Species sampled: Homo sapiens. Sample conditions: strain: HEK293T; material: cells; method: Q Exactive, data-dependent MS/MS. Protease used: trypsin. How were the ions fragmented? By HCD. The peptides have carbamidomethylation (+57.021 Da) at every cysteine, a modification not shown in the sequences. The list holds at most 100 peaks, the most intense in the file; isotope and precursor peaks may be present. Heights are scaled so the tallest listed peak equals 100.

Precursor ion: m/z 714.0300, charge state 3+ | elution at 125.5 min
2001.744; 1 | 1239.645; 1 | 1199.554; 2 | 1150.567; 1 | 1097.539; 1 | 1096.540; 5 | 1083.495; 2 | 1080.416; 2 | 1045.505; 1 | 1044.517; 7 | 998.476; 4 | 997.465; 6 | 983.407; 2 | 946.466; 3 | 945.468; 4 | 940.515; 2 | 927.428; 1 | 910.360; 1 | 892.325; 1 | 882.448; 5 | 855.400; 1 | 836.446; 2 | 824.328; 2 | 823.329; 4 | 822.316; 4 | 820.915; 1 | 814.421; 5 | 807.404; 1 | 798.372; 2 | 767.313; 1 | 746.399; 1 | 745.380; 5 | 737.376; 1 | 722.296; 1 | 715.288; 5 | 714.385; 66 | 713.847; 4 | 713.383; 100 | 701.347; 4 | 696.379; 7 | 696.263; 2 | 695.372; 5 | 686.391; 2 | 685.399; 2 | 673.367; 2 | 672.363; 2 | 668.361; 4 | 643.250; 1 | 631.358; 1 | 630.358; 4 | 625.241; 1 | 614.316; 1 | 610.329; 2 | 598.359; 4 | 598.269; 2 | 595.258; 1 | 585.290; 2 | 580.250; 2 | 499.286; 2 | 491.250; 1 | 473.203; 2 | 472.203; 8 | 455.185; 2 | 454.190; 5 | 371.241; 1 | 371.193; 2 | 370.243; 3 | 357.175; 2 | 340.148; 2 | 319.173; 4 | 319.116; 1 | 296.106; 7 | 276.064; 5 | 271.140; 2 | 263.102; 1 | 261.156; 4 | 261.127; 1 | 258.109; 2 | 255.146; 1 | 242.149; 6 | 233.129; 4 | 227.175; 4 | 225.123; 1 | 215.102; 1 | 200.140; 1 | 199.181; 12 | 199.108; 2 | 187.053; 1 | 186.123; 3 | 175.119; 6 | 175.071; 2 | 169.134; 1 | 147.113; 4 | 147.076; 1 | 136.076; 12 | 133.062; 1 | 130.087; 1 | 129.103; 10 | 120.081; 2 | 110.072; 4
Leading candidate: RLSSPCIMVVN(+0.98)HDASSIPR 90%
Calculated mass: 2139.0565 Da
Share of listed intensity explained: 15%
Cleavages seen: 9 of 18
Taxon: Homo sapiens
Order taken from the database: R1-C6, A14-P18
Labelled peaks: b9 (1044.517), y9 (997.465), y1 (175.119), y10 (1096.540), b7 (814.421), y8 (882.448), y7 (745.380), y6 (630.358), b8 (945.468), b6 (701.347), y9 iso1 (998.476), H immonium (110.072), b8 iso1 (946.466), y6 iso1 (631.358), y10 iso1 (1097.539), y17-NH3++ (927.428), y2-NH3 (255.146)